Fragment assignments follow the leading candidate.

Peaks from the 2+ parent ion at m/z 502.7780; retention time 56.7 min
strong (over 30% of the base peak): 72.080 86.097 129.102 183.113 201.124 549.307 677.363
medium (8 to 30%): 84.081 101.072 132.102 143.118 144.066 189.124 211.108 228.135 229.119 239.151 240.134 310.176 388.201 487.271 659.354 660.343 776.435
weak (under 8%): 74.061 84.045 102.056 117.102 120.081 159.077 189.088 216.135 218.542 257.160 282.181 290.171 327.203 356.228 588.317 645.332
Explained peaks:
132.102	y1 +L
189.124	y2 +G
290.171	y3 +T
549.307	y5 +KM
677.363	y6 +Q
776.435	y7 +V
229.119	b2 +EV
659.354	y6-H2O
660.343	y6-NH3
211.108	b2-H2O
310.176	b3-H2O
102.056	a1
201.124	a2
159.077	TG internal
228.135	VQ internal
257.160	QK internal
327.203	VVQ internal
356.228	VQK internal
388.201	QKM internal
487.271	VQKM internal
72.080	immonium V
74.061	immonium T
84.045	immonium E-H2O
84.081	immonium K-NH3
86.097	immonium L/I
101.072	immonium Q
Top candidate: EVVQKMTGL, probability 0.98
Theoretical neutral mass: 1003.5372 Da
Mass error: +4.2 ppm
Share of listed intensity explained: 79%
Bond coverage: 6 of 8
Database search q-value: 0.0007
From protein: Cathepsin K (CTSK, P43235)
Location: 85-93
Protein's organism: Homo sapiens
Observed mass: 1003.541 Da

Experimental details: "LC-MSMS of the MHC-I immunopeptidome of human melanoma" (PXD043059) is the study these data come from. Derived from Homo sapiens. Recorded for this sample: extract: MHC class I immunoprecipitated peptides. The peptides were not produced by a protease digestion step. Mass spectrometer used: orbitrap.